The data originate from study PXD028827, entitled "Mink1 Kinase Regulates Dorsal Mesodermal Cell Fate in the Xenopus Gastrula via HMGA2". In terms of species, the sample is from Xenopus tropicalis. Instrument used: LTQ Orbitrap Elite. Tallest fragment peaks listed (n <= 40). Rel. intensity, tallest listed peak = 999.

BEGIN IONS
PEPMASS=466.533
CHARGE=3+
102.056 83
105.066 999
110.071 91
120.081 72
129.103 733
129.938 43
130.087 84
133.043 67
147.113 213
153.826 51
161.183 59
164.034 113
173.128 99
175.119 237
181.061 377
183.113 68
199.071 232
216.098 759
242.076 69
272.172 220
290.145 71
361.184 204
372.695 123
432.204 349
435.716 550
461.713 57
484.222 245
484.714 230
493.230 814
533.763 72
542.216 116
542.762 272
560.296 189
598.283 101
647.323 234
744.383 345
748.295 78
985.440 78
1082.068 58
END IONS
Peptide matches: {"SQVN(+0.98)GS(+79.97)PSKC(+57.02)PR": 0.99}
Calculated monoisotopic mass: 1396.5806 Da; Explained intensity: 52%; Bonds covered: 8 of 11; Measured neutral mass: 1396.577 Da
Fragment assignments: y1 (175.12), y2 (272.17), y3 (432.20), y4 (560.30), y5 (647.32), y6 (744.38), y6++ (372.70), y9++ (542.22), b2 (216.10), y8-H3PO4++ (435.72), y9-H3PO4 (985.44), y9-H3PO4++ (493.23), y10-H3PO4++ (542.76), b2-NH3 (199.07), immonium C(cam) (133.04)